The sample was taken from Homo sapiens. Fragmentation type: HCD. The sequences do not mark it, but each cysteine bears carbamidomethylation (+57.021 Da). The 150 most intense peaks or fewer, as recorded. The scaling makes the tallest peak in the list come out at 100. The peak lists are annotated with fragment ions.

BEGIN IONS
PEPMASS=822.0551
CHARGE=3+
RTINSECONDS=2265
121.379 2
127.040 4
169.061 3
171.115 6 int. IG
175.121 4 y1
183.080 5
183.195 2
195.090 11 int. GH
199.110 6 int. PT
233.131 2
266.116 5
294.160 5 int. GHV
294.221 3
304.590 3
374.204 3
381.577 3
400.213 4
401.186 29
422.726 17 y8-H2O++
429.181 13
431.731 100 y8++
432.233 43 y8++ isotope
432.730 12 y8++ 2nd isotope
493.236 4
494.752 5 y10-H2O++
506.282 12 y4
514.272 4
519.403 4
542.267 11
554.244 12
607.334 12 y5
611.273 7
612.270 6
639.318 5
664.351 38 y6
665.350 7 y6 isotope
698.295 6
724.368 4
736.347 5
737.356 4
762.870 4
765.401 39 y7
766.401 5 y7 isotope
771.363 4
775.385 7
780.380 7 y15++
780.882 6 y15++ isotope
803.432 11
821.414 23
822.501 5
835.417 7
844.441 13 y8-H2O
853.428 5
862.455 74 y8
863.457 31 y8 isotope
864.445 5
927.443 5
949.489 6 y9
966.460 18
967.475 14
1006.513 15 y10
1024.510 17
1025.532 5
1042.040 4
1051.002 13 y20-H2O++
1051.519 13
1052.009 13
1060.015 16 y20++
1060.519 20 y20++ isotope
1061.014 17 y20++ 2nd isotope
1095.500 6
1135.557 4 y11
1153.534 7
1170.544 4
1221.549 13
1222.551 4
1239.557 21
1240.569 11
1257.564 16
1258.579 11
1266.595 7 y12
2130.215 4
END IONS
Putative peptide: [Acetyl]-FREGPYIGHVMEGSPTGTTVMR
Probability: 0.90
Mods: acetylation on the N-terminus | Chemical formula: C107H166N30O33S2 | Bonds covered: 12 of 21 | From protein: Cadherin-13 (CDH13, P55290) | Precursor neutral mass: 2463.143 Da